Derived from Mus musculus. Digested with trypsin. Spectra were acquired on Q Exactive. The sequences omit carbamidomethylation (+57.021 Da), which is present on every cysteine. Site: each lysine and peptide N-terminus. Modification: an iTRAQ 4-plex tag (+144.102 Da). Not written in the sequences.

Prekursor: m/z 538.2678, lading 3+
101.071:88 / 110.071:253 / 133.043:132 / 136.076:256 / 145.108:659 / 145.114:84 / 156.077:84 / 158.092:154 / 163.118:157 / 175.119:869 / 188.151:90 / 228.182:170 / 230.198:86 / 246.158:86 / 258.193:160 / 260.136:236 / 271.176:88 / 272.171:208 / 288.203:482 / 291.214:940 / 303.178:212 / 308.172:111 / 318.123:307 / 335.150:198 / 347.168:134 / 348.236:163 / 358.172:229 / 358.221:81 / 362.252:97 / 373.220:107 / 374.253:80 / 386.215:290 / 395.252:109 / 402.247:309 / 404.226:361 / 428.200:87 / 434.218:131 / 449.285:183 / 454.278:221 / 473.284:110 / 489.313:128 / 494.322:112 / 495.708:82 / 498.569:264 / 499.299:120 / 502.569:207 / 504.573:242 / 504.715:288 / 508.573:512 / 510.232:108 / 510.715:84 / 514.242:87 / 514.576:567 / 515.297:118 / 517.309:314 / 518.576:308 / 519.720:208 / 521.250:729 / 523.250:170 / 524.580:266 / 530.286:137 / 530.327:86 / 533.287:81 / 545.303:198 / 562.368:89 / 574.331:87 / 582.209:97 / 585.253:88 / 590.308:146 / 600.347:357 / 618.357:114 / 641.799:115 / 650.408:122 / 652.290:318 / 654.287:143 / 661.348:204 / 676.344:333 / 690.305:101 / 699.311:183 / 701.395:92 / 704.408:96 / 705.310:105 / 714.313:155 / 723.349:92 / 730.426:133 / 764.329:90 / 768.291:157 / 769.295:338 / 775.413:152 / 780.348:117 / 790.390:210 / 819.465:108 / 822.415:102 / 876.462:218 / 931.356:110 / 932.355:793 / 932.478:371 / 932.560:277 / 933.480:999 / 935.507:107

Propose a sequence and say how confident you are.
TGTLTTNQMSVCR
Chance of being right: 99%

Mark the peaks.
ion	m/z
y1 +R	175.119
y2 +C	335.150
y3 +V	434.218
y4 +S	521.250
y5 +M	652.290
y6 +Q	780.348
b1 +T	246.158
b2 +G	303.178
b3 +T	404.226
b4 +L	517.309
b5 +T	618.357
y1-17	158.092
y2-17	318.123
b3-18	386.215
b4-18	499.299
b5-18	600.347
b6-18	701.395
a4	489.313
imm(Q)	101.071
imm(C(cam))	133.043
cleaved tag	145.108

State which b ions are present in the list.
b1, b2, b3, b4 and b5.

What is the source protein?
Sarcoplasmic/endoplasmic reticulum calcium ATPase 2 (Atp2a2, O55143), residues 353 to 365; it is shared, with other genes numbering 1.

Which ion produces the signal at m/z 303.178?
m/z 303.178 is identified as b2, representing the first 2 residues (TG), charge 1+.

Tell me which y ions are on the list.
y1, y2, y3, y4, y5 and y6.